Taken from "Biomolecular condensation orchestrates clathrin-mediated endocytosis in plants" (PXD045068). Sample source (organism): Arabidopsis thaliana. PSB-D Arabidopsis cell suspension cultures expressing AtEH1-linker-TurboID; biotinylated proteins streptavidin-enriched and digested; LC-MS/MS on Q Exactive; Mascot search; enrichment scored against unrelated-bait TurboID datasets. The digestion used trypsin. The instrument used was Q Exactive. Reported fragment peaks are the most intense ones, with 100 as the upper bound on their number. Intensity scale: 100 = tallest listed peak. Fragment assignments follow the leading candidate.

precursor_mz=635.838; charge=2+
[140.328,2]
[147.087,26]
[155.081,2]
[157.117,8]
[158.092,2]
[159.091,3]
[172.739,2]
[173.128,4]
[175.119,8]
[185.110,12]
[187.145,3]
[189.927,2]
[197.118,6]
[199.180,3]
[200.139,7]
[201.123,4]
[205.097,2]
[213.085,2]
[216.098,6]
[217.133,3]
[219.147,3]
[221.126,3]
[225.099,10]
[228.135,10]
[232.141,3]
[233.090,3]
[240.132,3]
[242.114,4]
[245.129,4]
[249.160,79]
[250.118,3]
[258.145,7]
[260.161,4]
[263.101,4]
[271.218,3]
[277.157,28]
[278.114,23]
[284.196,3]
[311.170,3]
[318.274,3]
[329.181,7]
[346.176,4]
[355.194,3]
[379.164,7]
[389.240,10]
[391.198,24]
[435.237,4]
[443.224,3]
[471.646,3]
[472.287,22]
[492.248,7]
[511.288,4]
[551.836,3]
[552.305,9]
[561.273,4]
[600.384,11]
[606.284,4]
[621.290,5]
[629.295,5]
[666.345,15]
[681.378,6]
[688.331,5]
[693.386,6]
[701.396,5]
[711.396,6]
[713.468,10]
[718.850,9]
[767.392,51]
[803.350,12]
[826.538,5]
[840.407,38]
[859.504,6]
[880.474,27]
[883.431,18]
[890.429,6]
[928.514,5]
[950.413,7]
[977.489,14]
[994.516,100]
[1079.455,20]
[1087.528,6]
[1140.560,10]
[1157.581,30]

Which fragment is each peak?
389.24: y3, 552.31: y4, 666.35: y5, 767.39: y6, 880.47: y7, 994.52: y8, 1157.58: y9, 277.16: b2, 391.20: b3, 258.15: y2-H2O, 977.49: y8-NH3, 1140.56: y9-NH3, 249.16: a2, 200.14: int NL-CO, 216.10: int TN, 228.14: int NL, 250.12: int YN-CO, 278.11: int YN, 311.17: int NLT-H2O, 329.18: int NLT, 379.16: int TNY, 443.22: int NLTN, 492.25: int YNLT

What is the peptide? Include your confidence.
IYNLTNYLEK (99%)